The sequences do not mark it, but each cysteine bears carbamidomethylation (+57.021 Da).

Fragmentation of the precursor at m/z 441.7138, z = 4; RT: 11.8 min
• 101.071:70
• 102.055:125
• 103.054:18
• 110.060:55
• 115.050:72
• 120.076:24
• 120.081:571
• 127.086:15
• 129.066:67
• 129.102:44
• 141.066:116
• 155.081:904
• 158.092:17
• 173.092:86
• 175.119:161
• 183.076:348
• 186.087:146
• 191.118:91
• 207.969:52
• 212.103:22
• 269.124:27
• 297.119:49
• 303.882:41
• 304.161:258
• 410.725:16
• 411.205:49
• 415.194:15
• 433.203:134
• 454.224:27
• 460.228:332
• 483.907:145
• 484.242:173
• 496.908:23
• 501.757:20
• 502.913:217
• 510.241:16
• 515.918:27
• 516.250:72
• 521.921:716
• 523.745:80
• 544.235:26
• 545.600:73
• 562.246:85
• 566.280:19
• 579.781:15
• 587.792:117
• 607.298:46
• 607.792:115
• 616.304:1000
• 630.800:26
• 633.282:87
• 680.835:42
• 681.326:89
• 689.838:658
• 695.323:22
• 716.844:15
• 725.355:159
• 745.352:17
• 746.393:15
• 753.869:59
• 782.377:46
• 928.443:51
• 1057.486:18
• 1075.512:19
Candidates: {"EAGGAFGKREQAEEER": "secure"}
Chemical formula: C72H114N24O28
Calculated mass: 1762.8234 Da
Backbone bonds with an ion: 13 of 15
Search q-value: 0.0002
Protein: ATPase inhibitor, mitochondrial (ATP5IF1, Q9UII2)
Position in protein: 42-57
Protein's organism: Homo sapiens
Order not shown by the fragments: R9-Q11
Matched peaks: 616.304 y10^2; 521.921 y14^3; 689.838 y11^2; 120.081 immonium F; 183.076 b2-18; 460.228 y11^3; 304.161 y2; 502.913 y13^3; 484.242 y12^3 M+1; 175.119 y1; 725.355 y12^2; 186.087 internal AGG; 483.907 y12^3; 433.203 y3; 102.055 a1; 587.792 y9^2; 607.792 y10-17^2; 681.326 y11-17^2; 633.282 y5; 173.092 a2; 562.246 y4; 523.745 y8^2; 545.600 y15^3; 115.050 internal GG; 101.071 immonium Q; 129.066 internal AG; 753.869 y13^2; 297.119 b4-18; 411.205 y10^3; 782.377 y14^2; 607.298 y10-18^2; 680.835 y11-18^2; 544.235 y4-18; 566.280 b11^2; 745.352 y13-17^2; 158.092 y1-17; 415.194 y3-18; 716.844 y12-17^2

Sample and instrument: Species of origin: Homo sapiens. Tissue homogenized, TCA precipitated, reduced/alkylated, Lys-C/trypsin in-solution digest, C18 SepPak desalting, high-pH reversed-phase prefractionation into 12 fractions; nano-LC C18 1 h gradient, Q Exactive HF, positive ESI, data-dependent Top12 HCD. Experimental condition: material: right atrium biopsy; clinical group: mitral valve regurgitation; fraction: 5. Enzymatic digestion was performed using trypsin. Fragmentation was carried out by HCD.